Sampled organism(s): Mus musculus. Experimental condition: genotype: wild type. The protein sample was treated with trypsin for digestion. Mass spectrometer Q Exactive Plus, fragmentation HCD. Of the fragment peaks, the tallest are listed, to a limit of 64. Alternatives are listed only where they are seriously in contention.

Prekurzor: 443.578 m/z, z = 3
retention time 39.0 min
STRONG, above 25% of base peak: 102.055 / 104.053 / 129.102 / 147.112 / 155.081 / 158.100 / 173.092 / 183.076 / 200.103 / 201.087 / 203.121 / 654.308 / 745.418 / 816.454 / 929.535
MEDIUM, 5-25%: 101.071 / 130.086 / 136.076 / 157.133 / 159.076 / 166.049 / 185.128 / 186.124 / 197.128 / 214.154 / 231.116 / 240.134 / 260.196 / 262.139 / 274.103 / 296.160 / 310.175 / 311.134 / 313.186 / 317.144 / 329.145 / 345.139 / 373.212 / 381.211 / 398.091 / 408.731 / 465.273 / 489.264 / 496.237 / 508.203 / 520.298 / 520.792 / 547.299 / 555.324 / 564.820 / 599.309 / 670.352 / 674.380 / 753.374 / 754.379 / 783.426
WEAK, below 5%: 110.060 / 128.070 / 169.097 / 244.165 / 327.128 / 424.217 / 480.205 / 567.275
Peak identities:
| m/z | ion |
|---|---|
| 147.112 | y1 |
| 262.139 | y2 |
| 489.264 | y4 |
| 674.380 | y5 |
| 745.418 | y6 |
| 373.212 | y6++ |
| 816.454 | y7 |
| 408.731 | y7++ |
| 929.535 | y8 |
| 465.273 | y8++ |
| 564.820 | y10++ |
| 201.087 | b2 |
| 129.102 | y1-H2O |
| 130.086 | y1-NH3 |
| 520.298 | y9-H2O++ |
| 520.792 | y9-NH3++ |
| 183.076 | b2-H2O |
| 496.237 | b5-NH3 |
| 567.275 | b6-NH3 |
| 173.092 | a2 |
| 311.134 | int. EAQ-H2O |
| 313.186 | int. AQI |
| 329.145 | int. EAQ |
| 101.071 | Q immonium |
| 102.055 | E immonium |
Possible identities: {"AEAQIAAK(cam)NLDK": "fair"}